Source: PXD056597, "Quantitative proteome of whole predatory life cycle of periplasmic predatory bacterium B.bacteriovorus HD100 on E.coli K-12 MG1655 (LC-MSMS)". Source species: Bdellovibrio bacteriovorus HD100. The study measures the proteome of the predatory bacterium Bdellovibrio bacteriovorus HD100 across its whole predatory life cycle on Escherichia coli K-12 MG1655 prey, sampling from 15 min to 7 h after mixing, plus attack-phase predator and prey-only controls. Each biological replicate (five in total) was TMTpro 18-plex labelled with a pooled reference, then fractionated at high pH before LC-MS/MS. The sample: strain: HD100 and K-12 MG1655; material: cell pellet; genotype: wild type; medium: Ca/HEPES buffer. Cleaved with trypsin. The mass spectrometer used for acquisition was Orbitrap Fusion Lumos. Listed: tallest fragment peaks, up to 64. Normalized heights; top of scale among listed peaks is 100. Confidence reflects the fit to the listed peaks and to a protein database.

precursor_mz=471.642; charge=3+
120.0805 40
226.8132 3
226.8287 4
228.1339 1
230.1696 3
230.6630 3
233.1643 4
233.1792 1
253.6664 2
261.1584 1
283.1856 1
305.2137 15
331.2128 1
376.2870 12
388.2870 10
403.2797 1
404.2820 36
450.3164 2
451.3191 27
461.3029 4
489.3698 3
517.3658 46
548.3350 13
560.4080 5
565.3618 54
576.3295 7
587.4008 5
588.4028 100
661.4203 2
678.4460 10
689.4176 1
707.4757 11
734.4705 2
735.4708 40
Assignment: [TMTpro]-VIAFLNK[TMTpro]
Posterior probability: 0.99
Next best: none close
Modifications: a TMTpro tag on the N-terminus and a TMTpro tag on K7; Calculated monoisotopic mass: 1411.9048 Da; Share of listed intensity explained: 90%; Backbone bonds with an ion: 6 of 6; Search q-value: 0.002; Protein match: Trigger factor (tig, Q6MH01); Position in protein: 414-420; Residues whose order the peaks leave open: none
Ions assigned: 451.3191 [y1] | 565.3618 [y2] | 283.1856 [y2 2+] | 678.4460 [y3] | 404.2820 [b1] | 517.3658 [b2] | 588.4028 [b3] | 735.4708 [b4] | 548.3350 [y2-NH3] | 661.4203 [y3-NH3] | 331.2128 [y3-NH3 2+] | 376.2870 [a1] | 489.3698 [a2] | 560.4080 [a3] | 707.4757 [a4] | 228.1339 [internal-LN] | 233.1643 [internal-FL-CO] | 261.1584 [internal-FL] | 120.0805 [imm(F)] | 305.2137 [tag ion]